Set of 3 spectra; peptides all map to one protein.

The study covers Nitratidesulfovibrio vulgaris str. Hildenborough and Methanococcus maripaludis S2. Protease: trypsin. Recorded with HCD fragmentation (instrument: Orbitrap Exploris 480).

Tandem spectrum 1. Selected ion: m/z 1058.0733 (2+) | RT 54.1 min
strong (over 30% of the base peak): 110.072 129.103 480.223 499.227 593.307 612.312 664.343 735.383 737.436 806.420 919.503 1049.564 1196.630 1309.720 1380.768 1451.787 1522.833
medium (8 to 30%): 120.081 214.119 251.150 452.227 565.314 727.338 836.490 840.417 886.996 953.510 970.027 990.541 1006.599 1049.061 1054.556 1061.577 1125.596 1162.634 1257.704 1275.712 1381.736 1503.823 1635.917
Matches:
1) NVEHLAAAIAATILDLHGQGT (99%)
Labelled peaks:
imm(H)	110.072
b2	214.119
int(HL)	251.150
a4	452.227
b4	480.223
y5	499.227
a5	565.314
b5	593.307
y6	612.312
b6	664.343
y7	727.338
b7	735.383
b8	806.420
y8	840.417
y18++	886.996
b9	919.503
y9	953.510
b19++	970.027
b10	990.541
parent-H2O++	1049.061
parent-NH3++	1049.564
y10	1054.556
b11	1061.577
y11	1125.596
b12	1162.634
y12	1196.630
b13-H2O	1257.704
b13	1275.712
y13	1309.720
y14	1380.768
y15	1451.787
b15	1503.823
y16	1522.833
y17	1635.917

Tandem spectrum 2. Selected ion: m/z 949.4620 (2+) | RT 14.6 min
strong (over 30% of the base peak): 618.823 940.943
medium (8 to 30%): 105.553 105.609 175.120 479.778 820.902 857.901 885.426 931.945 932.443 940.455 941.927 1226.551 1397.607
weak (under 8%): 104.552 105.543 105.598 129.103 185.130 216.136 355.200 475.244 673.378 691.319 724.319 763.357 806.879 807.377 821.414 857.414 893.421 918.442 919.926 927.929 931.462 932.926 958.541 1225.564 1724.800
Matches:
1) IATSKGDGSYNLSEYHR (99%)
Labelled peaks:
y1	175.120
b2	185.130
int(SK)	216.136
b4-H2O	355.200
y3	475.244
y5	691.319
y13++	763.357
y14++	806.879
y14++ isotope	807.377
y7	918.442
parent-H2O++	940.455
parent-NH3++	940.943
y10	1225.564
y12	1397.607

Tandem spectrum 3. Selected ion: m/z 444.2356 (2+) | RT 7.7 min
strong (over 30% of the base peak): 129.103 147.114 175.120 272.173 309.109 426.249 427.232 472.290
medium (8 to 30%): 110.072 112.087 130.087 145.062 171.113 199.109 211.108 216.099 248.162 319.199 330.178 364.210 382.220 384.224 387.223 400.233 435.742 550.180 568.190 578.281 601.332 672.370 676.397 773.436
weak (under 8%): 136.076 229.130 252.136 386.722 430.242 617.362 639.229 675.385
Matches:
1) SGAAEPVTR (99%)
Labelled peaks:
imm(R-NH3)	112.087
b2	145.062
y1	175.120
b3	216.099
y4	472.290
y5	601.332
y6	672.370

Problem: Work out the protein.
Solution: Lipoprotein, putative (DVU_3128, Q726I0, Nitratidesulfovibrio vulgaris).

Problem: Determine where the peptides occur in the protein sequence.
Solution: IATSKGDGSYNLSEYHR (70-86), SGAAEPVTR (154-162), NVEHLAAAIAATILDLHGQGT (185-205).

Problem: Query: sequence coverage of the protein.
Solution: 23% of the sequence (47 out of 205 residues).